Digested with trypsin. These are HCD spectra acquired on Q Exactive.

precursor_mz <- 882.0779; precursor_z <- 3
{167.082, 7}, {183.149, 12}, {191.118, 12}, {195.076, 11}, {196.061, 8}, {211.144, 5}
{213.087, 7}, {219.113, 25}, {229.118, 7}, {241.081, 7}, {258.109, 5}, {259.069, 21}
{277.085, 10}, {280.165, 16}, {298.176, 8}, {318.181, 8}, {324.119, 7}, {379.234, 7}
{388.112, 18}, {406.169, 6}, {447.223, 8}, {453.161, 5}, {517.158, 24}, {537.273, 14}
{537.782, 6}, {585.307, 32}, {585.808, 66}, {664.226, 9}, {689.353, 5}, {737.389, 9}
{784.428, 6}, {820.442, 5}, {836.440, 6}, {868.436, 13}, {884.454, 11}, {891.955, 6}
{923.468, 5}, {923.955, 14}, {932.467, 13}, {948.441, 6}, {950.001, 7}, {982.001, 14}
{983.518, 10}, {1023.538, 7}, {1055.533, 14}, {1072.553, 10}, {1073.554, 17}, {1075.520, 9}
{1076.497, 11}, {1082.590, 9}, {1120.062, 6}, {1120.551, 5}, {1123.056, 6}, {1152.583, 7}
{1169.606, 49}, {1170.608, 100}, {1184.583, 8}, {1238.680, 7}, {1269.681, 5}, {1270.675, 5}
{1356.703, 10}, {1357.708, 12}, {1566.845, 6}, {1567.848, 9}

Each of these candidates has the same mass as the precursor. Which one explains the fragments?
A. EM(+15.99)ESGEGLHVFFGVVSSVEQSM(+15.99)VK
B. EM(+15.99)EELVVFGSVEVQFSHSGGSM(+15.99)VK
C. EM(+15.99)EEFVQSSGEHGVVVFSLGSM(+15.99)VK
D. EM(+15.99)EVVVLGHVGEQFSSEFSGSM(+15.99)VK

C
b and y ions that find a matching peak: 5 for A, 5 for B, 13 for C and 4 for D.

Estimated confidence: 0.99
Interpreted peaks: 213.09 b2-CH4SO+, 277.09 b2+, 388.11 b3-H2O+, 517.16 b4-H2O+, 537.27 y5+, 664.23 b5-H2O+, 737.39 y7+, 836.44 y17-CH4SO++, 868.44 y17++, 884.45 y8+, 923.47 y18-H2O++, 923.96 y18-NH3++, 932.47 y18++, 950.00 y19-CH4SO++, 982.00 y19++, 983.52 y9+, 1023.54 y20-CH4SO++, 1055.53 y20++, 1082.59 y10+, 1120.06 y21++, 1152.58 y22-CH4SO++, 1184.58 y22++, 1238.68 y12+